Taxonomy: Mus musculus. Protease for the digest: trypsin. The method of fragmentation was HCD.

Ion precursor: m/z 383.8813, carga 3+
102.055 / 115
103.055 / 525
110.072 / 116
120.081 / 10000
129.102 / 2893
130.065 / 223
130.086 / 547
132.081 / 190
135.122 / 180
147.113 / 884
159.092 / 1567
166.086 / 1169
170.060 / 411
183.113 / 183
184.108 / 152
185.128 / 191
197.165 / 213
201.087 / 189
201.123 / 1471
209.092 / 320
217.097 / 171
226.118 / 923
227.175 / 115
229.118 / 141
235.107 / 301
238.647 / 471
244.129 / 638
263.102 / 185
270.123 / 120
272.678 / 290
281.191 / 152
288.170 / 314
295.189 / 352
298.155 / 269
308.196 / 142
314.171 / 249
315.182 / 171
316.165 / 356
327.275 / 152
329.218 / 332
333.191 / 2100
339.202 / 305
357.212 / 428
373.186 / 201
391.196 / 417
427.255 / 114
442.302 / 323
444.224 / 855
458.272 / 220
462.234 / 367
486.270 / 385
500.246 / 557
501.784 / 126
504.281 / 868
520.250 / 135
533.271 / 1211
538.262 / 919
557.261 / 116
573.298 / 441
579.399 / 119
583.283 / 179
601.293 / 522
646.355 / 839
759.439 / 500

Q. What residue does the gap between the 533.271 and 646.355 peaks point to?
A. The observed gap, 113.084, agrees with the residue mass of leucine or isoleucine (L/I), 113.084.

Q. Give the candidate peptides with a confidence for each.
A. FDKILAEWK
Chance of being right: 0.99

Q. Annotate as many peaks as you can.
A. {"Imm-F": 120.081, "y1-H2O": 129.102, "y2": 333.191, "Imm-W": 159.092, "y4": 533.271, "y1": 147.113, "b4": 504.281, "y3-H2O": 444.224, "y5": 646.355, "b4-NH3 2+": 244.129, "int. LAEW": 500.246, "y1-NH3": 130.086, "y6": 759.439, "int. DKI": 357.212, "b3": 391.196, "b4-H2O": 486.270, "y3": 462.234, "y2-NH3": 316.165, "a2": 235.107, "int. LAE": 314.171, "b3-H2O": 373.186, "int. LA": 185.128, "int. AE": 201.087, "b2": 263.102, "y2-H2O": 315.182, "y8 2+": 501.784, "int. IL": 227.175, "Imm-E": 102.055, "int. ILAE": 427.255}

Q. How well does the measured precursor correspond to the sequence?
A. Calculation gives m/z 383.8816, hence an error of -0.8 ppm.

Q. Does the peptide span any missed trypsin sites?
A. 1, namely after K3.

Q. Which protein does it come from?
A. Myosin-2 (Myh2, G3UW82), residues 1456 to 1464 (not unique: other genes encoding it, 3).